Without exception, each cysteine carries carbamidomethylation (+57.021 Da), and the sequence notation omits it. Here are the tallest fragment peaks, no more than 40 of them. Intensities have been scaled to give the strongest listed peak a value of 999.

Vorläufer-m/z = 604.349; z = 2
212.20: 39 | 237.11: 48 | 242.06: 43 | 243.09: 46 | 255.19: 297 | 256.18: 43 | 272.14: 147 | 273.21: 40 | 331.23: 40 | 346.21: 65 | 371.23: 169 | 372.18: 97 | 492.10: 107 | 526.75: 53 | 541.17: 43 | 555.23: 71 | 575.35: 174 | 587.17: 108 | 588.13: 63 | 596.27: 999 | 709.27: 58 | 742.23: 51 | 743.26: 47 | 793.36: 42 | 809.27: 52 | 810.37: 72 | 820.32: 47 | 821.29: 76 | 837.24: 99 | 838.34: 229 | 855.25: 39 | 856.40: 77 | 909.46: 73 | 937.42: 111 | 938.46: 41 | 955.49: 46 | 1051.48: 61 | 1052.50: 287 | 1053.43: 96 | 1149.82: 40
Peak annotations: y2 272.14 | y3 371.23 | y7 742.23 | y8 855.25 | y10 1051.48 | b8 837.24 | y2-NH3 255.19 | y8-NH3 838.34 | y9-NH3 937.42 | b2-NH3 237.11 | b8-NH3 820.32 | precursor-NH3^2 596.27 | y9-NH3 13C 938.46
Shortlist:
1. RPVIGGQEVPR - probable
Mods: none
Molecular formula: C52H90N18O15
Calculated mass: 1206.6833 Da
Protein match: Polyketide synthase PksM (pksM, P40872)
Position in protein: 2704-2714
Protein's organism: Bacillus subtilis
Residues whose order the peaks leave open: P2-V3, G5-E8, P10-R11

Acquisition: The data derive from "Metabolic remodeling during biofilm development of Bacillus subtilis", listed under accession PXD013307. organism=Bacillus subtilis subsp. subtilis NCIB 3610 = ATCC 6051 = DSM 10. Conditions of this sample: strain: NCIB 3610; material: pellicle biofilm cells; time: 28 h. Enzyme used for proteolysis: trypsin. The spectra were recorded with HCD fragmentation. MS2 resolution: low (0.5 m/z tolerance).